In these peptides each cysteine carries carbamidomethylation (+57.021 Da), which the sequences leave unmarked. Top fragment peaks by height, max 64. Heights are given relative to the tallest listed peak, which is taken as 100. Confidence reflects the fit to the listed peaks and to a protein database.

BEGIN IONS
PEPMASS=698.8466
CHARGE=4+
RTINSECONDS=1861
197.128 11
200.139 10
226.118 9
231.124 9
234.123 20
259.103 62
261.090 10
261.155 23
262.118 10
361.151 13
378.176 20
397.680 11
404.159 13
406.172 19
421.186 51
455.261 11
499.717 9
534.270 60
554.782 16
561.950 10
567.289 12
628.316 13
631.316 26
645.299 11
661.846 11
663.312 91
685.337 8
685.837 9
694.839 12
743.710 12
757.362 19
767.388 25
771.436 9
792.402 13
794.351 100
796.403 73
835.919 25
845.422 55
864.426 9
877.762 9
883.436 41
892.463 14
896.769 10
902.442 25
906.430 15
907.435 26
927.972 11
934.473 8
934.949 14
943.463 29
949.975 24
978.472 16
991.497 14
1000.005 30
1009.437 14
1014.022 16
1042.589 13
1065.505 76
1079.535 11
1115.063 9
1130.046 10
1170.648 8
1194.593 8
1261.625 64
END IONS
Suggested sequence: SGNFSAAMKDLSGKHPVSALMEICNK 99%
Elemental formula: C118H194N34O38S3
Precursor mass error: +4.2 ppm
Bond coverage: 21 of 25
Protein match: Protein SON (SON, P18583)
Residues: 2357-2382
Residues the ladder does not order: G13-H15, P16-V17, N25-K26
Fragment annotation:
y_2 261.155
y_3 421.186
y_4 534.270
y_5 663.312
y_6 794.351
y_6²⁺ 397.680
y_7 907.435
y_8 978.472
y_9 1065.505
y_11 1261.625
y_11²⁺ 631.316
y_14²⁺ 792.402
y_15²⁺ 835.919
y_16²⁺ 892.463
y_17²⁺ 949.975
y_18²⁺ 1014.022
y_19²⁺ 1079.535
y_20²⁺ 1115.063
y_20³⁺ 743.710
y_21³⁺ 767.388
y_22³⁺ 796.403
y_23³⁺ 845.422
y_24³⁺ 883.436
y_25³⁺ 902.442
b_3 259.103
b_4 406.172
b_10 1009.437
b_17²⁺ 864.426
b_19²⁺ 943.463
b_20²⁺ 1000.005
b_22²⁺ 1130.046
y_3-NH3 404.159
y_5-H2O 645.299
b_15-H2O²⁺ 757.362
b_19-NH3²⁺ 934.949
b_20-NH3²⁺ 991.497
a_4 378.176
int PV 197.128
int NF-CO 234.123
int ME 261.090
int NF 262.118
int SAAM 361.151

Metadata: Sample: Homo sapiens. Recorded for this sample: strain: HEK293T; material: cells. Enzyme used for proteolysis: trypsin. Fragmentation = HCD.